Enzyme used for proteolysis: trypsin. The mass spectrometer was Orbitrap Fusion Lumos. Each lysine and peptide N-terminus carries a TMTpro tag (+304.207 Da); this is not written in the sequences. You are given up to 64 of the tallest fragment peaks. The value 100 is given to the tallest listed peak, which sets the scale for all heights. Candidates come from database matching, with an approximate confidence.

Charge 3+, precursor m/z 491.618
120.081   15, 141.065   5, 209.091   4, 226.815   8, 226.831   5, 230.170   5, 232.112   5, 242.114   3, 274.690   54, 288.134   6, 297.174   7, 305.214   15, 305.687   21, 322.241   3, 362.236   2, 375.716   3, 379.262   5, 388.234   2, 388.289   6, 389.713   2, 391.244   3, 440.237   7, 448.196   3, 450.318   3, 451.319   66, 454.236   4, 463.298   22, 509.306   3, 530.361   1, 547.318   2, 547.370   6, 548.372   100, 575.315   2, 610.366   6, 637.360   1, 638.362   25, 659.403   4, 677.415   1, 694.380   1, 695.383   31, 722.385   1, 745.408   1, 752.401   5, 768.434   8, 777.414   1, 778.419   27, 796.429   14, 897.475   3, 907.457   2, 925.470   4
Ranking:
1. WFGTEPK - fairly high, 95%
Elemental formula: C58[13C]14H107N11[15N]4O17
Calculated monoisotopic mass: 1471.8320 Da
Share of listed intensity explained: 75%
Bonds covered: 5 of 6
Peak identities:
120.081   15 imm F, 141.065   5 ?, 209.091   4 ?, 226.815   8 ?, 226.831   5 ?, 230.170   5 ?, 232.112   5 ?, 242.114   3 ?, 274.690   54 y2++, 288.134   6 ?, 297.174   7 ?, 305.214   15 cleaved tag, 305.687   21 ?, 322.241   3 ?, 362.236   2 ?, 375.716   3 ?, 379.262   5 ?, 388.234   2 ?, 388.289   6 ?, 389.713   2 ?, 391.244   3 ?, 440.237   7 ?, 448.196   3 ?, 450.318   3 ?, 451.319   66 y1+, 454.236   4 ?, 463.298   22 a1+, 509.306   3 ?, 530.361   1 y2-H2O+, 547.318   2 ?, 547.370   6 ?, 548.372   100 y2+, 575.315   2 ?, 610.366   6 a2+, 637.360   1 ?, 638.362   25 b2+, 659.403   4 y3-H2O+, 677.415   1 y3+, 694.380   1 ?, 695.383   31 b3+, 722.385   1 ?, 745.408   1 ?, 752.401   5 ?, 768.434   8 a4+, 777.414   1 ?, 778.419   27 b4-H2O+, 796.429   14 b4+, 897.475   3 a5+, 907.457   2 b5-H2O+, 925.470   4 b5+